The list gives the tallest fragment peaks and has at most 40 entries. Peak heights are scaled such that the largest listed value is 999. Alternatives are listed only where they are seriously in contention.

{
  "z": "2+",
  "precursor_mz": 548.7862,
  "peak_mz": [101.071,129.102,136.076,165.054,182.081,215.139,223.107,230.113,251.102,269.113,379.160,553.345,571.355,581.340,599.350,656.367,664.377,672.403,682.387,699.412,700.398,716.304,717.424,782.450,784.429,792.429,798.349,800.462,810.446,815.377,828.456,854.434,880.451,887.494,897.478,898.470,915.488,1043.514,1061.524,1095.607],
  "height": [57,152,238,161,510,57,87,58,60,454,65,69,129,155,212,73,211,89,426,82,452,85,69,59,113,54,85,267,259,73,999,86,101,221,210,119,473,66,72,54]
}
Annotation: 182.081 y1 +Y, 269.113 y2 +S, 854.434 y7, 599.350 b5, 700.398 b6 +T, 828.456 b7 +Q, 915.488 b8 +S, 251.102 y2-H2O, 379.160 y3-H2O, 581.340 b5-H2O, 682.387 b6-H2O, 810.446 b7-H2O, 897.478 b8-H2O, 898.470 b8-NH3, 215.139 a2, 571.355 a5, 672.403 a6, 800.462 a7, 887.494 a8, 230.113 internal TQ, 101.071 immonium Q, 136.076 immonium Y
Shortlist:
- ELRSLTQSY - 99%
Mods: none
Monoisotopic mass: 1095.5560 Da
Mass error: +1.6 ppm
Backbone bonds with an ion: 5 of 8
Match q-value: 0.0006
Protein match: Nuclear pore complex protein Nup98-Nup96 (NUP98, P52948)
Location: 1800-1808

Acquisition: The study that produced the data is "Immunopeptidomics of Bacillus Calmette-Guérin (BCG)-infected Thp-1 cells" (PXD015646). Conditions of this sample: organism: Homo sapiens infected with Mycobacterium bovis BCG; strain: THP-1; material: macrophage-like cells (PMA-differentiated); treatment: infection with BCG-GFP; extract: HLA class I-bound peptides (W6/32 immunoprecipitation); fraction: pooled even HPLC fractions. No protease was added before measurement. Mass spectrometer: Orbitrap Fusion Lumos.